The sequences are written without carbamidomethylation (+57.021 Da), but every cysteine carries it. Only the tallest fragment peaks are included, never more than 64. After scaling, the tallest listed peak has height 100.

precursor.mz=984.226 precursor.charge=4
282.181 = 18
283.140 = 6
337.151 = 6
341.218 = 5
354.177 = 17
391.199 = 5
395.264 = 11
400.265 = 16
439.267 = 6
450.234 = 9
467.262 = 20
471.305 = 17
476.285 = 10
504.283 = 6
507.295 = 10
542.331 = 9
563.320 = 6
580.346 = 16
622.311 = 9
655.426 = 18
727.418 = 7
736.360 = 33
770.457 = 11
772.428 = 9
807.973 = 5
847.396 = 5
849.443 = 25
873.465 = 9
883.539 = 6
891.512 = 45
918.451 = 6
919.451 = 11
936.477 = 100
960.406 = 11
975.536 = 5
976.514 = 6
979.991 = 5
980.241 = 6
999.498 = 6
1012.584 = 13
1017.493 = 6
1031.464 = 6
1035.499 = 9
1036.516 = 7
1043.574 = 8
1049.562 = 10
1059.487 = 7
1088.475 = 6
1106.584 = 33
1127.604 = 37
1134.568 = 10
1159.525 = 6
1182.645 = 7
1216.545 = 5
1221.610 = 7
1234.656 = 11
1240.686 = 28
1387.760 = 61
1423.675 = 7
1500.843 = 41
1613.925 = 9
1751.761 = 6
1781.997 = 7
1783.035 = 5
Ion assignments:
y_4 507.295
y_5 +D 622.311
y_6 +N 736.360
y_7 +L 849.443
y_8 +S 936.477
y_9 +I 1049.562
y_10 +G 1106.584
y_12 +GA 1234.656
b_4 341.218
b_5 +Y 504.283
b_10 1035.499
b_11 +V 1134.568
b_12 +S 1221.610
b_14 +SD 1423.675
y_8-17 919.451
b_10-18 1017.493
b_20-18(2+) 1031.464
a_5 476.285
Suggested sequence: GILGYTEDSVVSSDFVGDTHSSIFDAGAGISLNDNFVK
Match probability: 0.90
Modified residues: none
Formula: C173H261N43O62
Share of listed intensity explained: 35%
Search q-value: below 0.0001

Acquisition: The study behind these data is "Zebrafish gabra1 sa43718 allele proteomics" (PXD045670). The biological material was derived from Danio rerio. Experimental condition: material: whole brain homogenate. Protein digestion was performed with trypsin. MS used: Q Exactive.